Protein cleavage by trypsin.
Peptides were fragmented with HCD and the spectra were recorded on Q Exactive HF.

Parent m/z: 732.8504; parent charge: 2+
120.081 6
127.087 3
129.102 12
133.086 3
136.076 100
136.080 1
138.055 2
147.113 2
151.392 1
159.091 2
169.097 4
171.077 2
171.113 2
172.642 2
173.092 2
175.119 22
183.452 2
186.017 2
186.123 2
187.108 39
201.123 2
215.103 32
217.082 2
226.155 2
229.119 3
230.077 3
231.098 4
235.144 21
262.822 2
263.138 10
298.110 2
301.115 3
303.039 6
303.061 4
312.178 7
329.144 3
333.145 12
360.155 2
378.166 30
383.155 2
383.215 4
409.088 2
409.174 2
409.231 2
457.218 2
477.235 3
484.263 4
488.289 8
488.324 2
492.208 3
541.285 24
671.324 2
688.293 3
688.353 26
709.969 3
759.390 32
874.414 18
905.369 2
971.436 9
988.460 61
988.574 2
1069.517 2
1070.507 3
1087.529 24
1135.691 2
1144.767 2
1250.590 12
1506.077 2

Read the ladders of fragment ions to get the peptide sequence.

Precursor m/z 732.8504, charge 2+, neutral mass 1463.686 Da.

In the y series, reading runs from the C-terminus and begins at water plus a proton (19.018):
y1 175.119: +156.101 = R
y2 312.178: +137.059 = H
y3 383.215: +71.037 = A
y4 484.263: +101.048 = T
y5 541.285: +57.022 = G
y6 688.353: +147.068 = F
y7 759.390: +71.037 = A
y8 874.414: +115.024 = D
y9 988.460: +114.046 = N
y10 1087.529: +99.069 = V
y11 1250.590: +163.061 = Y
Delta mass, final y ion to intact peptide (MH+): 214.10 = a gap that could be D + V

Reading from the N-terminal end, the b series starts at a proton (1.007):
b2 215.103: +214.096 = a gap that could be D + V
b3 378.166: +163.063 = Y
b4 477.235: +99.069 = V

That gives (214.096 Da)YVNDAFGTAHR; these steps do not settle the rest.

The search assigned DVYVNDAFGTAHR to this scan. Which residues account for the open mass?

DV weighs 214.095, for the gap of 214.096.
The peptide's calculated mass is 1463.679 Da.

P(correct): 99%
Peak annotations: 175.119: y1; 312.178: y2; 383.215: y3; 484.263: y4; 541.285: y5; 688.353: y6; 759.390: y7; 874.414: y8; 988.460: y9; 1087.529: y10; 1250.590: y11; 215.103: b2; 378.166: b3; 477.235: b4; 671.324: y6-NH3; 971.436: y9-NH3; 1069.517: y10-H2O; 1070.507: y10-NH3; 360.155: b3-H2O; 688.293: b6-H2O; 187.108: a2; 173.092: internal TA; 230.077: internal ND; 235.144: internal VY-CO; 263.138: internal VY; 301.115: internal NDA; 329.144: internal VND; 492.208: internal YVND; 120.081: immonium F; 136.076: immonium Y